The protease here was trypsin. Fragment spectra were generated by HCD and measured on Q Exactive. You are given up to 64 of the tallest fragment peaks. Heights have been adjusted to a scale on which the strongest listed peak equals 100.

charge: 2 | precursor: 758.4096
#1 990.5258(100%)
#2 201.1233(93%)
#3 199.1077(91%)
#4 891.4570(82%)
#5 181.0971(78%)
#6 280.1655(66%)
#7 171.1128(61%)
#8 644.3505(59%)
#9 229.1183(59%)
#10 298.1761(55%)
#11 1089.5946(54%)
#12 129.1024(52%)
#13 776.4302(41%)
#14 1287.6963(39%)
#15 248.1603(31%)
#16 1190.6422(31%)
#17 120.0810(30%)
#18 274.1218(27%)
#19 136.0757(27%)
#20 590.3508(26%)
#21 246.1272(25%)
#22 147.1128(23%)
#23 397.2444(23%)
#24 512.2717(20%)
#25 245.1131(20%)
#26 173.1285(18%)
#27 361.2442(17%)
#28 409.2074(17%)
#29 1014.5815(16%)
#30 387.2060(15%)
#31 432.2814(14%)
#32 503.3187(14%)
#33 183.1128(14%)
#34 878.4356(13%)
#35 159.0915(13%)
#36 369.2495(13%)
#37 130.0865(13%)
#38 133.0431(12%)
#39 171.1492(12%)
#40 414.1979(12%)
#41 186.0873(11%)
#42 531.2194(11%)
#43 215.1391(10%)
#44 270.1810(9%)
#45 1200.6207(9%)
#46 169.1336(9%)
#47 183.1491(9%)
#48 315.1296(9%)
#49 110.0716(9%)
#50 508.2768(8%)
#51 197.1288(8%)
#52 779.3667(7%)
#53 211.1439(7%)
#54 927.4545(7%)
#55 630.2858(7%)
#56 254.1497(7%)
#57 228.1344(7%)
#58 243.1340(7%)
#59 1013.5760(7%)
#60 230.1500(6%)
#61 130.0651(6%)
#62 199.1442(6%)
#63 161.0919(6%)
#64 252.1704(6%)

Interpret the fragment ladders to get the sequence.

The neutral mass is 1514.805 Da for the 2+ precursor at m/z 758.4096.

Take water plus a proton (19.018) as the start and read the y series from the C-terminus:
y1 147.1128: +128.0950 = K
y2 248.1603: +101.0475 = T
y3 361.2442: +113.0839 = L/I
y4 432.2814: +71.0372 = A
y5 503.3187: +71.0373 = A
y6 590.3508: +87.0321 = S
y7 776.4302: +186.0794 = W
y8 891.4570: +115.0268 = D
y9 990.5258: +99.0688 = V
y10 1089.5946: +99.0688 = V
y11 1190.6422: +101.0476 = T
y12 1287.6963: +97.0541 = P
MH+ - last y ion: 228.12 = maybe D + L/I, or E + V; order not shown

Putting the steps together: [228.12 Da]PTVVDWSAALTK. This is not a full sequence. Any L could be I.

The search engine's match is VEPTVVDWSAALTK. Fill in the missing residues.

The gap of 228.12 is VE, calculated 228.111.
Peptide mass: 1514.798 Da (calculated).

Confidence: very high
Fragment matches: 129.1024 y1-H2O+, 130.0865 y1-NH3+, 147.1128 y1+, 159.0915 immonium W, 171.1128 internal-PT-CO, 171.1492 internal-VV-CO, 181.0971 internal-PT-H2O, 197.1288 internal-LT-H2O, 199.1077 internal-PT, 199.1442 internal-VV, 201.1233 a2+, 215.1391 internal-LT, 229.1183 b2+, 230.1500 y2-H2O+, 248.1603 y2+, 298.1761 a3+, 361.2442 y3+, 397.2444 internal-PTVV, 409.2074 b4-H2O+, 432.2814 y4+, 503.3187 y5+, 508.2768 b5-H2O+, 512.2717 internal-PTVVD, 590.3508 y6+, 644.3505 y12++, 776.4302 y7+, 891.4570 y8+, 990.5258 y9+, 1089.5946 y10+, 1190.6422 y11+, 1287.6963 y12+